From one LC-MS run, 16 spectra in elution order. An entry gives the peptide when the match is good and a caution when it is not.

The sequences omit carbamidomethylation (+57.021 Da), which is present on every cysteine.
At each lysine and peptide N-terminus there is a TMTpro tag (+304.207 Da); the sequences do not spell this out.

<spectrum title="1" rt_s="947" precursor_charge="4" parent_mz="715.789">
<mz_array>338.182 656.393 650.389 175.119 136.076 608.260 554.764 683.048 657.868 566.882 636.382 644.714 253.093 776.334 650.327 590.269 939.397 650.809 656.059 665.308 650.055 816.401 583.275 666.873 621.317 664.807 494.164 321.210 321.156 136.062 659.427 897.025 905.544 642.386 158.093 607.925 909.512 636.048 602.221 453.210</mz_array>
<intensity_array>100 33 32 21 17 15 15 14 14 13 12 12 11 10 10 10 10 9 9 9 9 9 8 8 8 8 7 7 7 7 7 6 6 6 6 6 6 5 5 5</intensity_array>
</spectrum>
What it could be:
- NSDRSEDGYHS(ph)DGDYGEHDYR isolated at M+2 (90%)
- NSDRSEDGY(ph)HSDGDYGEHDYR isolated at M+2 (5%)
These differ only in where the modification sits.
Interpreted peaks, assuming the first: y(1) at 175.119 | y(2) at 338.182 | y(3) at 453.210 | y(4) at 590.269 | y(6) at 776.334 | y(7) at 939.397 | b(3) at 621.317 | b(7)++ at 554.764 | b(8)++ at 583.275 | b(9)++ at 664.807 | y(1)-NH3 at 158.093 | y(2)-NH3 at 321.156 | HD internal at 253.093 | immonium Y at 136.076 | b(9)++ M+1 at 665.308

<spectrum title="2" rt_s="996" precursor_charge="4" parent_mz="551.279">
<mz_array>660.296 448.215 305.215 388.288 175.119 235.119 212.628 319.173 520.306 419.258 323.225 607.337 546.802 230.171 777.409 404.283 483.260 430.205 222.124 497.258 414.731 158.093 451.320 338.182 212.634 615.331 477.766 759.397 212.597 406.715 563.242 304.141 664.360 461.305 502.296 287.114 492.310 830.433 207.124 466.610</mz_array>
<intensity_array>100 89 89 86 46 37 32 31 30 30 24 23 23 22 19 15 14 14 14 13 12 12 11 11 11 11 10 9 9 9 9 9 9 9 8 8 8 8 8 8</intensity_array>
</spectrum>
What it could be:
- NTSTS(ph)PHKPDEGSR isolated at M+1 (75%)
- NTST(ph)SPHKPDEGSR isolated at M+1 (20%)
These differ only in where the modification sits.
Interpreted peaks, assuming the first: y(1) at 175.119 | y(3) at 319.173 | y(4) at 448.215 | y(5) at 563.242 | y(6) at 660.296 | y(7)++ at 546.802 | y(8)++ at 615.331 | b(1) at 419.258 | b(2) at 520.306 | b(3) at 607.337 | y(1)-NH3 at 158.093 | y(4)-H2O at 430.205 | b(2)-H2O at 502.296 | b(5)-H3PO4 at 777.409 | a(2) at 492.310 | PH-CO internal at 207.124 | PH internal at 235.119 | intact tag at 305.215

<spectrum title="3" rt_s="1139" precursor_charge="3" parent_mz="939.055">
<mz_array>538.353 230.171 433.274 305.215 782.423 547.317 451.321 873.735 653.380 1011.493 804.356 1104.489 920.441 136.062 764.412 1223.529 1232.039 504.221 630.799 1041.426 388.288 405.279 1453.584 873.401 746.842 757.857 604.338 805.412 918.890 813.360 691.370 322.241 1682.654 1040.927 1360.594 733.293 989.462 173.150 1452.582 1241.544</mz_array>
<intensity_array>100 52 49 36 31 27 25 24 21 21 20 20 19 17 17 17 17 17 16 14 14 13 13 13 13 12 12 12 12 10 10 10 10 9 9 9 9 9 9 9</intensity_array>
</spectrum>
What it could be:
- QNGSNDS(ph)DRYS(ph)DNDEDSK isolated at M+1 (70%)
- QNGSNDS(ph)DRY(ph)SDNDEDSK isolated at M+1 (30%)
These differ only in where the modification sits.
Interpreted peaks, assuming the first: y(1) at 451.321 | y(2) at 538.353 | y(3) at 653.380 | y(4) at 782.423 | y(6) at 1011.493 | b(1) at 433.274 | b(2) at 547.317 | b(3) at 604.338 | b(4) at 691.370 | b(5) at 805.412 | b(6) at 920.441 | y(4)-H2O at 764.412 | y(10)-H3PO4++ at 757.857 | b(7)-H3PO4 at 989.462 | b(8)-H3PO4 at 1104.489 | b(9)-H3PO4++ at 630.799 | a(1) at 405.279 | intact tag at 305.215

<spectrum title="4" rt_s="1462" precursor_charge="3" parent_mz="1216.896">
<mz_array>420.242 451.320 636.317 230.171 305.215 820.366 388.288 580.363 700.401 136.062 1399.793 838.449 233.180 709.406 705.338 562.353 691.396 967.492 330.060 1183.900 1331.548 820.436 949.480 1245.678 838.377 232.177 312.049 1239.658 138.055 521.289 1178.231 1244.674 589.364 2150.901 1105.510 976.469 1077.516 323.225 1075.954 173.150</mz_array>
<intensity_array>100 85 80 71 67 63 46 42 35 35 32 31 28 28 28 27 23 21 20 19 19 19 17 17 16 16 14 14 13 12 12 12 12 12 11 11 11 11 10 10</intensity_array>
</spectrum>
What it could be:
- DTDSDREAGT(ph)ETGGENNDKEEEEK isolated at M+1 (35%)
- DTDSDREAGTET(ph)GGENNDKEEEEK isolated at M+1 (30%)
- DTDS(ph)DREAGTETGGENNDKEEEEK isolated at M+1 (20%)
These differ only in where the modification sits.
Interpreted peaks, assuming the first: y(1) at 451.320 | y(2) at 580.363 | y(3) at 709.406 | y(4) at 838.449 | y(5) at 967.492 | y(6) at 1399.793 | y(6)++ at 700.401 | b(1) at 420.242 | b(2) at 521.289 | b(3) at 636.317 | b(5) at 838.377 | y(2)-H2O at 562.353 | y(3)-H2O at 691.396 | y(4)-H2O at 820.436 | y(5)-H2O at 949.480 | b(4)-H2O at 705.338 | b(5)-H2O at 820.366 | b(6)-H2O at 976.469 | b(7)-H2O at 1105.510 | b(18)-H3PO4 at 2150.901 | b(18)-H3PO4++ at 1075.954 | parent-H3PO4+++ at 1183.900 | intact tag at 305.215

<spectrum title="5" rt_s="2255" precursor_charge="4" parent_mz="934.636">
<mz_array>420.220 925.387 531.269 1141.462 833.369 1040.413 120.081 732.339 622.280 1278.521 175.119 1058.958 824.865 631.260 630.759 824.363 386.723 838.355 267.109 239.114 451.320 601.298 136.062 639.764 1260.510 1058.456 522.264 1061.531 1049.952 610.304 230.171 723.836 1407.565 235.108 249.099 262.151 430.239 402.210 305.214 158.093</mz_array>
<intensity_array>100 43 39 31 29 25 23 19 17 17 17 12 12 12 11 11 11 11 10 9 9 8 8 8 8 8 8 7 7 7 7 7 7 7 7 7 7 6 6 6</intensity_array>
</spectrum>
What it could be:
- RNAGS(ph)SSDGTEDSDFSTDLEHTDSSESDGTSR isolated at M+2 (85%)
- RNAGSS(ph)SDGTEDSDFSTDLEHTDSSESDGTSR isolated at M+2 (15%)
These differ only in where the modification sits.
Interpreted peaks, assuming the first: y(1) at 175.119 | y(2) at 262.151 | y(4) at 420.220 | y(6) at 622.280 | y(8) at 838.355 | y(9) at 925.387 | y(10) at 1040.413 | y(11) at 1141.462 | y(12) at 1278.521 | y(12)++ at 639.764 | y(13) at 1407.565 | y(1)-NH3 at 158.093 | y(4)-H2O at 402.210 | y(12)-H2O at 1260.510 | y(12)-H2O++ at 630.759 | b(5)-H3PO4++ at 386.723 | b(6)-H3PO4++ at 430.239 | b(8)-H3PO4 at 1061.531 | b(8)-H3PO4++ at 531.269 | b(10)-H3PO4++ at 610.304 | b(12)-H3PO4++ at 732.339 | b(14)-H3PO4++ at 833.369 | b(18)-H3PO4++ at 1058.456 | FS internal at 235.108 | HT internal at 239.114 | EH-H2O internal at 249.099 | EH internal at 267.109 | immonium F at 120.081 | intact tag at 305.214 | y(12)-H2O++ M+1 at 631.260 | b(18)-H3PO4++ M+1 at 1058.958

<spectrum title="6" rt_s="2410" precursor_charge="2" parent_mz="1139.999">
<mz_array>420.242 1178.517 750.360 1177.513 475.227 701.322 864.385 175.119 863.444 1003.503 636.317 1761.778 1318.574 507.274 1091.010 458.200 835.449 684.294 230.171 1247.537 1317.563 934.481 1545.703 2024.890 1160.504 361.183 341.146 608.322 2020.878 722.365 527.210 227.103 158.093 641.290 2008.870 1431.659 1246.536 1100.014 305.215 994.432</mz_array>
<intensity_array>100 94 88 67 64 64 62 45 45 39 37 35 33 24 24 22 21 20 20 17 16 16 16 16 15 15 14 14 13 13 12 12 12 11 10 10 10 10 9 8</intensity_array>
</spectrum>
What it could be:
- DSEDLAS(ph)PSEYPENGER (80%)
Interpreted peaks: y(1) at 175.119 | y(3) at 361.183 | y(4) at 475.227 | y(6) at 701.322 | y(7) at 864.385 | y(10) at 1177.513 | b(1) at 420.242 | b(2) at 507.274 | b(3) at 636.317 | y(1)-NH3 at 158.093 | y(4)-NH3 at 458.200 | y(6)-NH3 at 684.294 | y(11)-H3PO4 at 1246.536 | y(12)-H3PO4 at 1317.563 | a(3) at 608.322 | parent-H3PO4++ at 1091.010 | PE internal at 227.103 | PEN internal at 341.146 | PENGE internal at 527.210 | intact tag at 305.215 | y(10) M+1 at 1178.517

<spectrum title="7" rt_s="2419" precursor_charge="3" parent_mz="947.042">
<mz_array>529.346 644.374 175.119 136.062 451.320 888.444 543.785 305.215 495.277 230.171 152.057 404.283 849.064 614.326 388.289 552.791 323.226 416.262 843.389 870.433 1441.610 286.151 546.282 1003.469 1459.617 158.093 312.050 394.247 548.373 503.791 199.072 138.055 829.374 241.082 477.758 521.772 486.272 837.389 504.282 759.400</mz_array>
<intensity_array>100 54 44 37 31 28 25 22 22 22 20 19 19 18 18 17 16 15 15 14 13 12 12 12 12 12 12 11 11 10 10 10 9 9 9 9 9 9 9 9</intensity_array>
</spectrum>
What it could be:
- RRTS(ph)S(ph)DDES(ph)EEDEDDLLQR (65%)
- RRT(ph)SS(ph)DDES(ph)EEDEDDLLQR (25%)
These differ only in where the modification sits.
Interpreted peaks, assuming the first: y(1) at 175.119 | y(3) at 416.262 | y(4) at 529.346 | y(5) at 644.374 | y(6) at 759.400 | y(7) at 888.444 | y(8) at 1003.469 | y(1)-NH3 at 158.093 | y(2)-NH3 at 286.151 | y(7)-H2O at 870.433 | y(12)-H3PO4 at 1459.617 | b(4)-H3PO4++ at 394.247 | intact tag at 305.215

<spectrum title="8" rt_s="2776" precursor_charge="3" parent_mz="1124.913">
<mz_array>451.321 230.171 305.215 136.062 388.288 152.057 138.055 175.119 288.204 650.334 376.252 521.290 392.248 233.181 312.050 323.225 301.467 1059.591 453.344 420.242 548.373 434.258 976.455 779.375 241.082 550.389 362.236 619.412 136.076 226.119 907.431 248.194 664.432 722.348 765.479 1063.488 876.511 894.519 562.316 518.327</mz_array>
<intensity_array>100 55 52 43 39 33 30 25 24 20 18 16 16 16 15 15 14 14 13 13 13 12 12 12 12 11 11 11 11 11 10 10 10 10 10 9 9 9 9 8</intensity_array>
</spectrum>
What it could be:
- SEEEQS(ph)SAS(ph)VKKDETNVK isolated at M+1 (65%)
- SEEEQSS(ph)AS(ph)VKKDETNVK isolated at M+1 (25%)
- SEEEQS(ph)S(ph)ASVKKDETNVK isolated at M+1 (5%)
These differ only in where the modification sits.
Interpreted peaks, assuming the first: y(1) at 451.321 | y(2) at 550.389 | y(3) at 664.432 | y(4) at 765.479 | y(5) at 894.519 | b(1) at 392.248 | b(2) at 521.290 | b(3) at 650.334 | b(4) at 779.375 | b(5) at 907.431 | y(5)-H2O at 876.511 | b(6)-H3PO4 at 976.455 | b(7)-H3PO4 at 1063.488 | intact tag at 305.215

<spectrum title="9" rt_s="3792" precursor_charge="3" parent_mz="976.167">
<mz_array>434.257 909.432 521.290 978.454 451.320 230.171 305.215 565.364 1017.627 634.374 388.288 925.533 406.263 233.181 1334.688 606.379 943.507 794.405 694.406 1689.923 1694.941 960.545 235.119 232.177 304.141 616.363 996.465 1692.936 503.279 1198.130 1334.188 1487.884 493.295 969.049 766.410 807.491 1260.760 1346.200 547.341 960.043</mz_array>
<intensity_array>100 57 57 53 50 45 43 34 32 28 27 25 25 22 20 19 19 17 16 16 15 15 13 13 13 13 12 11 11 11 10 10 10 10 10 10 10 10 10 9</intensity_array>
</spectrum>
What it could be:
- ESLCDS(ph)PHQNLSRPLLENK isolated at M+1 (99%)
Interpreted peaks: y(1) at 451.320 | y(2) at 565.364 | y(3) at 694.406 | y(4) at 807.491 | y(6) at 1017.627 | y(8) at 1260.760 | y(10) at 1487.884 | y(13)++ at 925.533 | b(1) at 434.257 | b(2) at 521.290 | b(3) at 634.374 | b(4) at 794.405 | b(5) at 909.432 | y(14)-H3PO4++ at 960.043 | b(2)-H2O at 503.279 | b(3)-H2O at 616.363 | b(6)-H3PO4 at 978.454 | a(1) at 406.263 | a(2) at 493.295 | a(3) at 606.379 | a(4) at 766.410 | PH internal at 235.119 | intact tag at 305.215 | y(14)-H3PO4++ M+1 at 960.545

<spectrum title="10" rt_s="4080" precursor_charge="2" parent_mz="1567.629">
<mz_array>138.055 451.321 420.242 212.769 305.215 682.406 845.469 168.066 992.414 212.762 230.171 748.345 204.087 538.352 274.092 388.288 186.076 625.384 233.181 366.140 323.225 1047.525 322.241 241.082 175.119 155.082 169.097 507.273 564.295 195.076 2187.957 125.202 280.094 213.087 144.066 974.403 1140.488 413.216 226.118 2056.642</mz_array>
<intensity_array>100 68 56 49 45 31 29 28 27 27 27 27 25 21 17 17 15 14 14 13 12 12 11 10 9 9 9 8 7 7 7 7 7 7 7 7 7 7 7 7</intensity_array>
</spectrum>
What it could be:
- DSGS(ph)DEDFLM(ox)EDDDDSDYGSSK isolated at M+1 (99%)
Interpreted peaks: y(1) at 451.321 | y(2) at 538.352 | y(3) at 625.384 | y(4) at 682.406 | y(5) at 845.469 | y(7) at 1047.525 | b(1) at 420.242 | b(2) at 507.273 | b(3) at 564.295 | b(5)-H3PO4 at 748.345 | b(7)-H3PO4 at 992.414 | intact tag at 305.215

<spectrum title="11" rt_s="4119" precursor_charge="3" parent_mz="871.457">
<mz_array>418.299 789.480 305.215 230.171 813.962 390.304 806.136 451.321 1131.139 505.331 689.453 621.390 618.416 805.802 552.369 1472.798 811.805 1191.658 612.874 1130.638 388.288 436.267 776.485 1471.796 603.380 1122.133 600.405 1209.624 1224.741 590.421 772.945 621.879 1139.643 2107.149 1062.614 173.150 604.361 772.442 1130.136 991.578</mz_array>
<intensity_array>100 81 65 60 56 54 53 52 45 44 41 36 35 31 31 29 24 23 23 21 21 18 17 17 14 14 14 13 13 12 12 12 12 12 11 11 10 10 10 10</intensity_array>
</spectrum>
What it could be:
- ISLASSQAEPVRT(ph)PAS(ph)TK isolated at M+1 (90%)
Interpreted peaks: y(1) at 451.321 | y(2) at 552.369 | b(1) at 418.299 | b(2) at 505.331 | b(3) at 618.416 | b(4) at 689.453 | b(5) at 776.485 | b(7) at 991.578 | b(8) at 1062.614 | b(9) at 1191.658 | b(12)++ at 772.442 | y(3)-H3PO4 at 621.390 | y(5)-H3PO4 at 789.480 | b(3)-H2O at 600.405 | b(13)-H3PO4++ at 813.962 | a(1) at 390.304 | a(3) at 590.421 | intact tag at 305.215 | b(12)++ M+1 at 772.945

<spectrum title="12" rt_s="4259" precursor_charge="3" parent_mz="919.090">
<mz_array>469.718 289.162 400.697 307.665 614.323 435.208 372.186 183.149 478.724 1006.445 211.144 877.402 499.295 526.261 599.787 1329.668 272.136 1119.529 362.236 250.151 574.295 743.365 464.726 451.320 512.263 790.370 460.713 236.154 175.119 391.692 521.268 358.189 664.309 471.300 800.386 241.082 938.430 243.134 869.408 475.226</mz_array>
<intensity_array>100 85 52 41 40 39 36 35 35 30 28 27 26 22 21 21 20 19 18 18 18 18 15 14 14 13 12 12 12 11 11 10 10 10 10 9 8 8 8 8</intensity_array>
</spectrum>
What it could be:
- GHDEGS(ph)SLEEPLIESSEVADNR isolated at M+1 (85%)
- GHDEGSS(ph)LEEPLIESSEVADNR isolated at M+1 (15%)
These differ only in where the modification sits.
Interpreted peaks, assuming the first: y(1) at 175.119 | y(2) at 289.162 | y(4) at 475.226 | y(5) at 574.295 | y(7) at 790.370 | y(8) at 877.402 | y(9) at 1006.445 | y(10) at 1119.529 | y(12) at 1329.668 | b(1) at 362.236 | b(2) at 499.295 | b(2)++ at 250.151 | b(3) at 614.323 | b(3)++ at 307.665 | b(4) at 743.365 | b(4)++ at 372.186 | b(5) at 800.386 | b(5)++ at 400.697 | y(2)-NH3 at 272.136 | b(5)-H2O++ at 391.692 | b(6)-H3PO4 at 869.408 | b(6)-H3PO4++ at 435.208 | b(7)-H3PO4++ at 478.724 | b(9)-H3PO4++ at 599.787 | b(10)-H3PO4++ at 664.309 | a(2) at 471.300 | PL-CO internal at 183.149 | PL internal at 211.144 | LE internal at 243.134

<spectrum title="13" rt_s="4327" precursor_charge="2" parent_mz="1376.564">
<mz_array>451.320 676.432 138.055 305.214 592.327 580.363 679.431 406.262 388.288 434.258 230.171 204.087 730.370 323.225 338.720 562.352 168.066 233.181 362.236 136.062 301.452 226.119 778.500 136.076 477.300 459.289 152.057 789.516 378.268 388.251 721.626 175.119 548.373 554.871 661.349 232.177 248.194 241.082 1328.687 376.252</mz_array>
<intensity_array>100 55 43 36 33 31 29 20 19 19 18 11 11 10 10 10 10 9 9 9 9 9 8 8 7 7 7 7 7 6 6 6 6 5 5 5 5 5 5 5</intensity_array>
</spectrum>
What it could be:
- TADS(ph)S(ph)S(ph)SEDEEEYVVEK (30%)
- TADS(ph)S(ph)SS(ph)EDEEEYVVEK (30%)
- TADS(ph)SS(ph)S(ph)EDEEEYVVEK (25%)
- TADSS(ph)S(ph)S(ph)EDEEEYVVEK (5%)
These differ only in where the modification sits.
Interpreted peaks, assuming the first: y(1) at 451.320 | y(2) at 580.363 | y(3) at 679.431 | y(4) at 778.500 | y(8) at 1328.687 | b(1) at 406.262 | b(2) at 477.300 | b(3) at 592.327 | y(2)-H2O at 562.352 | b(2)-H2O at 459.289 | b(4)-H3PO4 at 661.349 | a(1) at 378.268 | immonium Y at 136.076 | intact tag at 305.214

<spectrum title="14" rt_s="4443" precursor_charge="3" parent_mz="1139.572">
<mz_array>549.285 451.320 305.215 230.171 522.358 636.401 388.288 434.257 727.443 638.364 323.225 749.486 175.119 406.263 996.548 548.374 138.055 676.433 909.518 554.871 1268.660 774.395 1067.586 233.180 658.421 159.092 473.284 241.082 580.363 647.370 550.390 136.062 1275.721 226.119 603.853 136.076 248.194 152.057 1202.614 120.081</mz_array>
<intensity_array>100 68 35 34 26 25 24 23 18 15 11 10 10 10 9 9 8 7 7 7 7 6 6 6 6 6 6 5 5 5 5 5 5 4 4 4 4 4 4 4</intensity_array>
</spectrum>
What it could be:
- EDPQKS(ph)PAGFSLSDSNASCINAK isolated at M+1 (80%)
- EDPQKSPAGFS(ph)LSDSNASCINAK isolated at M+1 (10%)
- EDPQKSPAGFSLS(ph)DSNASCINAK isolated at M+1 (5%)
These differ only in where the modification sits.
Interpreted peaks, assuming the first: y(1) at 451.320 | y(2) at 522.358 | y(3) at 636.401 | y(4) at 749.486 | y(5) at 909.518 | y(6) at 996.548 | y(7) at 1067.586 | y(9) at 1268.660 | b(1) at 434.257 | b(2) at 549.285 | b(4) at 774.395 | b(5)++ at 603.853 | b(6)-H3PO4 at 1275.721 | b(6)-H3PO4++ at 638.364 | a(1) at 406.263 | PQ internal at 226.119 | PQK internal at 658.421 | immonium F at 120.081 | intact tag at 305.215

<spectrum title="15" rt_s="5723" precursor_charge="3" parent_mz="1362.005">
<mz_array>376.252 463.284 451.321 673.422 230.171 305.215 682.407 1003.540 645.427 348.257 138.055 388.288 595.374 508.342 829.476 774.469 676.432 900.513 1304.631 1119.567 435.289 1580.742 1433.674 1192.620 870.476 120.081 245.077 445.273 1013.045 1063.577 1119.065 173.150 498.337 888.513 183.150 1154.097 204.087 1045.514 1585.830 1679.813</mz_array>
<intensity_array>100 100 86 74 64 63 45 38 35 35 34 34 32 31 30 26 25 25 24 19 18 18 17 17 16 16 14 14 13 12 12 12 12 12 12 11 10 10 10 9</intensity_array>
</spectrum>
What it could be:
- ASPITNDGEDEFVPS(ph)DGLDKDEYAFSSGK isolated at M+1 (90%)
Interpreted peaks: y(1) at 451.321 | y(2) at 508.342 | y(3) at 595.374 | y(4) at 682.407 | y(5) at 829.476 | y(6) at 900.513 | y(7) at 1063.577 | y(8) at 1192.620 | y(10)++ at 870.476 | y(13)++ at 1013.045 | b(1) at 376.252 | b(2) at 463.284 | b(4) at 673.422 | b(5) at 774.469 | b(6) at 888.513 | b(7) at 1003.540 | b(10) at 1304.631 | b(11) at 1433.674 | b(12) at 1580.742 | b(13) at 1679.813 | b(2)-H2O at 445.273 | a(1) at 348.257 | a(2) at 435.289 | a(4) at 645.427 | ED internal at 245.077 | immonium F at 120.081 | intact tag at 305.215

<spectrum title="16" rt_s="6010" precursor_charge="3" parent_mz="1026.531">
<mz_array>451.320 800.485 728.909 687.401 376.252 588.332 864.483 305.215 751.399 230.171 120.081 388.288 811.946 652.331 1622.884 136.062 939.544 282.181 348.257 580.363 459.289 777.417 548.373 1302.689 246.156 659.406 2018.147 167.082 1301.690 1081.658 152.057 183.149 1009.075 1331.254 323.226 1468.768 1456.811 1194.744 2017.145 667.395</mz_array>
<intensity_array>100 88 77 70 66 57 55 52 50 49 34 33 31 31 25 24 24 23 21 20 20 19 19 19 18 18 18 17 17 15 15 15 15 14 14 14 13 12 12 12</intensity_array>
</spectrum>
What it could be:
- AM(ox)EVLPLALPS(ph)PPRQLS(ph)ESEK isolated at M+1 (85%)
Interpreted peaks: y(1) at 451.320 | y(2) at 580.363 | y(3) at 667.395 | b(1) at 376.252 | b(3) at 652.331 | b(4) at 751.399 | b(5) at 864.483 | y(10)-H3PO4 at 1456.811 | y(10)-H3PO4++ at 728.909 | b(2)-CH4SO at 459.289 | b(3)-CH4SO at 588.332 | b(4)-CH4SO at 687.401 | b(5)-CH4SO at 800.485 | b(8)-CH4SO at 1081.658 | b(9)-CH4SO at 1194.744 | a(1) at 348.257 | PLA internal at 282.181 | intact tag at 305.215

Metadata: Sample species: Mus musculus. The sample: run type: fraction series; material: leukemia cells from xenograft; health: CRLF2-rearranged Ph-like B-cell acute lymphoblastic leukemia; treatment: ruxolitinib in vivo; extract: TiO2 phosphopeptide enrichment; mixed channels: ruxolitinib 0, 3, 7, 28, 56 days in two xenograft models; fraction: 4. The protease here was trypsin. Fragment spectra were generated by HCD and measured on Q Exactive HF.